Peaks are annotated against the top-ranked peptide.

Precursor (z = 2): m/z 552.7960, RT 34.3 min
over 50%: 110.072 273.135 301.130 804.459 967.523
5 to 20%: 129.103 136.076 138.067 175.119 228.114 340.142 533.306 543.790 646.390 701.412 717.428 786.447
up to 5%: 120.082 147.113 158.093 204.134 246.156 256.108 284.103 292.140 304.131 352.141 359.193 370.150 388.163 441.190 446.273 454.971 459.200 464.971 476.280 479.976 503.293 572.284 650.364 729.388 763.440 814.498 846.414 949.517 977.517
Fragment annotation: [(175.119, "y(1) +R"), (246.156, "y(2) +A"), (446.273, "y(4) +SL"), (533.306, "y(5) +S"), (646.390, "y(6) +L"), (717.428, "y(7) +A"), (804.459, "y(8) +S"), (967.523, "y(9) +Y"), (301.130, "b(2) +HY"), (388.163, "b(3) +S"), (459.200, "b(4) +A"), (572.284, "b(5) +L"), (158.093, "y(1)-NH3"), (786.447, "y(8)-H2O"), (949.517, "y(9)-H2O"), (370.150, "b(3)-H2O"), (441.190, "b(4)-H2O"), (273.135, "a(2)"), (543.790, "precursor-H2O++"), (359.193, "internal SALS"), (110.072, "imm(H)"), (136.076, "imm(Y)")]
ID: HYSALSSLAR
Posterior probability: 99%
Modifications: none
Calculated mass: 1103.5724 Da
Intensity explained: 85%
Protein match: Protein FAM43A (FAM43A, Q8N2R8)
Protein positions: 31-40
Species: Homo sapiens
Measured neutral mass: 1103.577 Da

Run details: The origin of the sample is Homo sapiens. Fragmented using HCD.